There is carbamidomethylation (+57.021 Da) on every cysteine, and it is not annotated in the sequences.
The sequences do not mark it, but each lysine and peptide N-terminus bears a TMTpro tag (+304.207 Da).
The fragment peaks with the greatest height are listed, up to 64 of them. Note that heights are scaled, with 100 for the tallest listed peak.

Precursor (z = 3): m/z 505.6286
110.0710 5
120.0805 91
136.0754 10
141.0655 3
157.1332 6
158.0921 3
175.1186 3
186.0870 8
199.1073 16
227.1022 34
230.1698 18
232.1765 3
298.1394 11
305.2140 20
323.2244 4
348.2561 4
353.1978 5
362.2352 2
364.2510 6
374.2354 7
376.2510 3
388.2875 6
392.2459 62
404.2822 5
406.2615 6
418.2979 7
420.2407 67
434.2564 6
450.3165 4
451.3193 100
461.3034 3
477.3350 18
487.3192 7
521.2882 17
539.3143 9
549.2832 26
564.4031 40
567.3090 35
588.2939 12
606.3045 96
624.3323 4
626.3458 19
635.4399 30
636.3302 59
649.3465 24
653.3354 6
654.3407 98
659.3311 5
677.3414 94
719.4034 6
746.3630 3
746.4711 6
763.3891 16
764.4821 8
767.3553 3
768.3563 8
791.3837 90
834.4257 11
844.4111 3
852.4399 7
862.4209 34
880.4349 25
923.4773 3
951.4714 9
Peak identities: 451.3193 -> y1+ +K; 564.4031 -> y2+ +L; 635.4399 -> y3+ +A; 764.4821 -> y4+ +E; 420.2407 -> b1+ +D; 567.3090 -> b2+ +F; 654.3407 -> b3+ +S; 880.4349 -> b5+ +PE; 951.4714 -> b6+ +A; 746.4711 -> y4-H2O+; 374.2354 -> y4-NH3++; 636.3302 -> b3-H2O+; 862.4209 -> b5-H2O+; 392.2459 -> a1+; 539.3143 -> a2+; 626.3458 -> a3+; 852.4399 -> a5+; 923.4773 -> a6+; 199.1073 -> internal-PE-CO; 227.1022 -> internal-PE; 298.1394 -> internal-PEA; 120.0805 -> Imm-F; 305.2140 -> tag ion
Peptide call: DFSPEALK, 0.99
Chemical formula: C57[13C]14H113N11[15N]4O20; Matched intensity: 58%; Backbone bonds with an ion: 7 of 7; From protein: Eukaryotic translation initiation factor 3 subunit H (Eif3h, Q91WK2); Precursor neutral mass: 1513.864 Da

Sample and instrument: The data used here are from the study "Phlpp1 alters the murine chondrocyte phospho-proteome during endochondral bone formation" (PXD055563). The material is from Mus musculus. The proteins had been digested by trypsin. Tandem mass spectra were obtained on Orbitrap Fusion Lumos.